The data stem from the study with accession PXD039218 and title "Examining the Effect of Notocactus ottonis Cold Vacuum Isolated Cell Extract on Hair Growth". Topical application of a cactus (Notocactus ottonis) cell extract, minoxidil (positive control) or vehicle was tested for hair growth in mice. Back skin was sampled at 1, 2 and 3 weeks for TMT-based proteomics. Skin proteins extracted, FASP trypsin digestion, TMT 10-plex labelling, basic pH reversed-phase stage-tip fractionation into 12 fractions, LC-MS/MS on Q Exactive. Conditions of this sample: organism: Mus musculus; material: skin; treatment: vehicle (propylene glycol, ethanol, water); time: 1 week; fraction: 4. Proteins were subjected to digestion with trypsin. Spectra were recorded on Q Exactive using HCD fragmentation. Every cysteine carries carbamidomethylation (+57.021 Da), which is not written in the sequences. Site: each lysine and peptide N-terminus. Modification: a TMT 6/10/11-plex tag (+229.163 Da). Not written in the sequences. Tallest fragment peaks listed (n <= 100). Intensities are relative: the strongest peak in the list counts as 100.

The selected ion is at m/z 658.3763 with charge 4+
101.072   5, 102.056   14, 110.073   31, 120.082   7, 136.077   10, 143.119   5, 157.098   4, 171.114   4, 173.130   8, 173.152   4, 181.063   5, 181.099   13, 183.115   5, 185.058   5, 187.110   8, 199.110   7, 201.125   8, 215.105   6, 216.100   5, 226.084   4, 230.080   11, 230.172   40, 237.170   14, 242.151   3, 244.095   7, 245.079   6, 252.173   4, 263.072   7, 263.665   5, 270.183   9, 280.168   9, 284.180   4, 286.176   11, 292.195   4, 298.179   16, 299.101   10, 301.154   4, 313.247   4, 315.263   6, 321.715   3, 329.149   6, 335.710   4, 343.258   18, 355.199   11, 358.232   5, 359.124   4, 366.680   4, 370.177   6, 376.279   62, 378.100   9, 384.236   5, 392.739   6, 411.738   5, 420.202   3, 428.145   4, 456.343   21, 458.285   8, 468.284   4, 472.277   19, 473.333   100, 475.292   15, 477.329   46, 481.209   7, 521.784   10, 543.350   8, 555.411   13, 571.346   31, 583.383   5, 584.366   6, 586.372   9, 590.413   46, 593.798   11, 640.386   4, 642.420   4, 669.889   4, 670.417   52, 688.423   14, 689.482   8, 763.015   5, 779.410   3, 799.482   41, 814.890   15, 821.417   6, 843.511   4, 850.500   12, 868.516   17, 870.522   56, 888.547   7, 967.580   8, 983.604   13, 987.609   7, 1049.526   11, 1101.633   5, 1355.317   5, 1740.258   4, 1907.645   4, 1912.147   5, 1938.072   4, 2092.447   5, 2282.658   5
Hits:
1. QNVVPTVVAVGGDVDM(ox)DVLTK (99%)
Molecular formula: C109[13C]8H198N26[15N]2O37S | Monoisotopic mass: 2629.4402 Da | Bond coverage: 10 of 20 | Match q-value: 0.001 | Residues whose order the peaks leave open: P5-T6, V8-D17
Fragment matches: y1+ = 376.279, b4+ = 670.417, y3+ = 590.413, y2+ = 477.329, intact tag = 230.172, b3+ = 571.346, b2+ = 472.277, b6+ = 868.516, internal VPT = 298.179, b6-H2O+ = 850.500, internal GGD = 230.080, internal DM(ox)D = 378.100, internal VPT-H2O = 280.168, internal VVA = 270.183, b7+ = 967.580, y4+ = 689.482, a3+ = 543.350, internal VGGD = 329.149, imm(Q) = 101.072, b1+ = 358.232, internal PTVVA = 468.284, a4+ = 642.420